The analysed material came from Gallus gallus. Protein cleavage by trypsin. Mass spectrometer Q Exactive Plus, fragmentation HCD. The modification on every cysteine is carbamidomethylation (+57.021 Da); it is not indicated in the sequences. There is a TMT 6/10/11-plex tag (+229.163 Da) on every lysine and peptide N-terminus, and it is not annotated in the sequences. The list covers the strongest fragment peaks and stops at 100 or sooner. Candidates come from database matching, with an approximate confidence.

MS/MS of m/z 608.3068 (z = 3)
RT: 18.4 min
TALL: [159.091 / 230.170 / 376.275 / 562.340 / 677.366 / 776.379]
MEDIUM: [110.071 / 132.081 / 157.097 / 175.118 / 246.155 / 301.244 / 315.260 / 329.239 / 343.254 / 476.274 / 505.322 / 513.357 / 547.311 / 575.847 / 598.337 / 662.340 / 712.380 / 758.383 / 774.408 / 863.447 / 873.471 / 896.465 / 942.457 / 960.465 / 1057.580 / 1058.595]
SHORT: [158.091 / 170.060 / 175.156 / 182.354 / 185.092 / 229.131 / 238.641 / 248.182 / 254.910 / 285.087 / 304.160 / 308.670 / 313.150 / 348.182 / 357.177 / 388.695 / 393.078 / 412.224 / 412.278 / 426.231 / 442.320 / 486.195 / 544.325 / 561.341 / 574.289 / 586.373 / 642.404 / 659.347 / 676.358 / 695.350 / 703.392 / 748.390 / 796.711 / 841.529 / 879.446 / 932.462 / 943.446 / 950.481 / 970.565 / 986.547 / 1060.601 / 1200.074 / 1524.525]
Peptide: VM(+15.99)ADNPSWDGEK
Match confidence: almost certain
PTMs: oxidation on M2; Chemical formula: C73[13C]8H125N17[15N]2O26S; Share of listed intensity explained: 64%; Bond coverage: 11 of 11; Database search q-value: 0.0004; Source protein: Pre-mRNA-processing-splicing factor 8 (PRPF8, A0A8V1ACE0); Position in protein: 2235-2246; Organism: Gallus gallus; Observed mass: 1821.899 Da
Matched peaks: 159.091 = imm W; 562.340 = y3; 776.379 = b5; 677.366 = y4; 230.170 = cleaved tag; 376.275 = y1; 863.447 = y5; 712.380 = b5-CH4SO; 662.340 = b4; 598.337 = b4-CH4SO; 476.274 = b2; 942.457 = b7-H2O; 960.465 = b7; 329.239 = b1; 505.322 = y2; 301.244 = a1; 157.097 = int(PS-CO); 547.311 = b3; 896.465 = b7-CH4SO; 950.481 = y6; 185.092 = int(PS); 748.390 = a5; 932.462 = y6-H2O; 544.325 = y3-H2O; 486.195 = int(PSWD); 943.446 = b7-NH3; 412.278 = b2-CH4SO